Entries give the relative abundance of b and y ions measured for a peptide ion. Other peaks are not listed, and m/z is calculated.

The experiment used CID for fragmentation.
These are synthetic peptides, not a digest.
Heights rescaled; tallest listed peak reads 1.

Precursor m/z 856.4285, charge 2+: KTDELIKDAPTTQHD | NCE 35
```
271.10; 0.11 = y2
345.18; 0.08 = b3
385.18; 0.03 = y7^2
399.16; 0.05 = y3
472.26; 0.01 = b8^2
474.22; 0.02 = b4
500.21; 0.07 = y4
507.78; 0.01 = b9^2
556.30; 0.02 = b10^2
563.28; 0.02 = y10^2
587.30; 0.13 = b5
601.26; 0.03 = y5
657.35; 0.05 = b12^2
684.34; 0.18 = y12^2
698.31; 0.58 = y6
700.39; 0.45 = b6
721.38; 0.06 = b13^2
741.86; 0.29 = y13^2
769.35; 0.71 = y7
789.91; 1.00 = b14^2
792.38; 0.63 = y14^2
828.48; 0.49 = b7
884.37; 0.30 = y8
943.51; 0.45 = b8
1012.47; 0.49 = y9
1014.55; 0.47 = b9
1111.60; 0.03 = b10
1125.55; 0.25 = y10
1212.65; 0.04 = b11
1238.64; 0.10 = y11
1313.69; 0.08 = b12
1367.68; 0.14 = y12
1441.75; 0.29 = b13
1482.71; 0.02 = y13
1583.75; 0.01 = y14
```

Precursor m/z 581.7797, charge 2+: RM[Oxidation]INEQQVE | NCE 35
```
247.13; 0.12 = y2
304.14; 0.01 = b2
330.66; 0.01 = b5^2
375.19; 0.03 = y3
394.69; 0.02 = b6^2
417.23; 0.04 = b3
458.72; 0.16 = b7^2
503.25; 0.03 = y4
508.25; 1.00 = b8^2
531.27; 0.03 = b4
632.29; 0.01 = y5
660.31; 0.05 = b5
746.33; 0.02 = y6
788.37; 0.07 = b6
859.42; 0.01 = y7
916.43; 0.22 = b7
1006.45; 0.01 = y8
1015.50; 0.06 = b8
```

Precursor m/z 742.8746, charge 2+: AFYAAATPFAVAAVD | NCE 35
```
219.11; 0.01 = b2
233.11; 0.07 = y2
304.15; 0.03 = y3
375.19; 0.11 = y4
382.18; 0.07 = b3
453.21; 0.12 = b4
474.26; 0.03 = y5
524.25; 0.21 = b5
545.29; 0.04 = y6
595.29; 0.87 = b6
692.36; 0.06 = y7
696.34; 0.67 = b7
789.41; 0.79 = y8
793.39; 0.01 = b8
890.46; 1.00 = y9
940.46; 0.05 = b9
961.50; 0.12 = y10
1011.49; 0.07 = b10
1032.54; 0.09 = y11
1103.57; 0.05 = y12
1110.56; 0.31 = b11
1181.60; 0.10 = b12
1252.64; 0.39 = b13
1266.64; 0.01 = y13
1351.70; 0.01 = b14
```

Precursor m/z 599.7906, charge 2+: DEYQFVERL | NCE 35
```
245.08; 0.09 = b2
288.20; 0.10 = y2
396.22; 0.01 = y6^2
408.14; 0.09 = b3
417.25; 0.22 = y3
477.76; 0.14 = y7^2
516.31; 0.20 = y4
534.24; 1.00 = b8^2
536.20; 0.10 = b4
542.28; 0.01 = y8^2
663.38; 0.29 = y5
683.27; 0.12 = b5
782.34; 0.11 = b6
791.44; 0.15 = y6
911.38; 0.08 = b7
954.50; 0.12 = y7
1067.48; 0.04 = b8
```

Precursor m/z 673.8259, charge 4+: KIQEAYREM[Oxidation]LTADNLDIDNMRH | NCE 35
```
222.11; 0.01 = y3^2
242.19; 0.02 = b2
262.46; 0.01 = y6^3
279.13; 0.06 = y4^2
297.17; 0.01 = b7^3
312.18; 0.05 = y2
336.65; 0.03 = y5^2
338.50; 0.01 = y8^3
340.18; 0.01 = b8^3
367.20; 0.01 = b6^2
370.24; 0.01 = b3
376.51; 0.01 = y9^3
389.19; 0.01 = b9^3
393.19; 0.23 = y6^2
426.89; 0.01 = b10^3
438.53; 0.01 = y11^3
443.22; 0.07 = y3
445.25; 0.02 = b7^2
450.70; 0.10 = y7^2
472.22; 0.01 = y12^3
484.25; 0.01 = b12^3
499.29; 0.02 = b4
507.25; 0.06 = y8^2
522.59; 0.01 = b13^3
557.26; 0.29 = y4
560.61; 0.02 = b14^3
564.27; 0.09 = y9^2
570.32; 0.02 = b5
583.29; 0.06 = b9^2
601.94; 0.01 = y15^3
621.78; 0.03 = y10^2
636.64; 0.03 = b16^3
639.83; 0.06 = b10^2
653.97; 0.14 = y16^3
657.30; 0.03 = y11^2
690.35; 0.10 = b11^2
707.82; 0.02 = y12^2
708.33; 0.07 = y17^3
725.87; 0.16 = b12^2
733.39; 0.04 = b6
764.36; 0.02 = y13^2
775.02; 0.14 = y19^3
783.39; 0.37 = b13^2
785.37; 0.33 = y6
837.88; 0.03 = y14^2
840.41; 1.00 = b14^2
855.40; 0.13 = y21^3
889.49; 0.04 = b7
896.95; 0.16 = b15^2
900.40; 0.36 = y7
902.40; 0.08 = y15^2
954.46; 0.94 = b16^2
980.45; 0.01 = y16^2
1011.00; 0.02 = b17^2
1013.48; 0.02 = y8
1018.53; 0.01 = b8
1068.52; 0.12 = b18^2
1097.50; 0.01 = y18^2
1125.54; 0.02 = b19^2
1127.53; 0.01 = y9
1162.03; 0.01 = y19^2
1165.57; 0.01 = b9
1242.55; 0.01 = y10
1278.65; 0.01 = b10
1313.59; 0.01 = y11
1379.70; 0.01 = b11
1414.64; 0.01 = y12
1450.74; 0.01 = b12
1674.76; 0.01 = y14
1907.92; 0.01 = b16
```

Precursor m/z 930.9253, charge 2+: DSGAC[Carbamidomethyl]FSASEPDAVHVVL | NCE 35
```
330.24; 0.03 = y3
331.12; 0.03 = b4
467.30; 0.07 = y4
491.16; 0.04 = b5
533.28; 0.02 = y10^2
566.37; 0.03 = y5
612.32; 0.01 = y12^2
637.40; 0.05 = y6
638.22; 0.13 = b6
725.26; 0.11 = b7
752.43; 0.03 = y7
765.87; 0.14 = y14^2
766.31; 0.14 = b15^2
796.29; 0.22 = b8
801.39; 0.07 = y15^2
815.84; 0.23 = b16^2
829.90; 0.09 = y16^2
849.48; 1.00 = y8
865.38; 0.73 = b17^2
873.41; 0.24 = y17^2
883.33; 0.13 = b9
978.53; 0.18 = y9
1012.37; 0.32 = b10
1065.56; 0.45 = y10
1136.59; 0.17 = y11
1223.63; 0.28 = y12
1224.45; 0.12 = b12
1295.48; 0.03 = b13
1370.70; 0.12 = y13
1394.55; 0.07 = b14
1530.73; 0.06 = y14
1531.61; 0.04 = b15
1601.76; 0.01 = y15
1630.68; 0.02 = b16
```